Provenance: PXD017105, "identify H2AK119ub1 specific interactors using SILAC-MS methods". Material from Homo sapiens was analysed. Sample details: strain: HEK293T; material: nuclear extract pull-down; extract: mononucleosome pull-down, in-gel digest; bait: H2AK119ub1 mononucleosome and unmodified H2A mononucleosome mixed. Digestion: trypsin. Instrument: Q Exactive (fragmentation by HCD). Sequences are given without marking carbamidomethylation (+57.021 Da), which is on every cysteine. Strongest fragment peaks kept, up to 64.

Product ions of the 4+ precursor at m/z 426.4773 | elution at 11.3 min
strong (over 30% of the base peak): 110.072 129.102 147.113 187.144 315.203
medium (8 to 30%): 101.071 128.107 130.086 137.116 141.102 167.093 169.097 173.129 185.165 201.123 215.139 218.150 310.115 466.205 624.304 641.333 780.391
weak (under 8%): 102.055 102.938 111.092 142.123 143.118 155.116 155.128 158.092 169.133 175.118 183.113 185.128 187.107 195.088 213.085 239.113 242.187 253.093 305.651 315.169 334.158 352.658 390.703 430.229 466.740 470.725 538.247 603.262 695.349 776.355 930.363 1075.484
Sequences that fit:
1. VTLKQDTHGVGHDPAK - very high
Error: +0.2 ppm
Explained intensity: 77%
Protein: G patch domain-containing protein 4 (GPATCH4, Q5T3I0)
Protein positions: 43-58
Measured neutral mass: 1701.880 Da
Stretches of unproven order: V1-T2, K4-H8, G9-V10, G11-H12
Matched peaks:
immonium Q: 101.071
immonium H: 110.072
y1-H2O: 129.102
y1-NH3: 130.086
int(PA-CO): 141.102
y1: 147.113
int(HG-CO): 167.093
int(PA): 169.097
a2: 173.129
b2-H2O: 183.113
int(TL-CO): 187.144
int(HG): 195.088
b2: 201.123
int(DP): 213.085
int(TL): 215.139
y2: 218.150
int(TH): 239.113
int(LK): 242.187
int(HD): 253.093
int(GHD): 310.115
y3: 315.203
y8²⁺: 390.703
y4: 430.229
y6: 624.304
y13²⁺: 695.349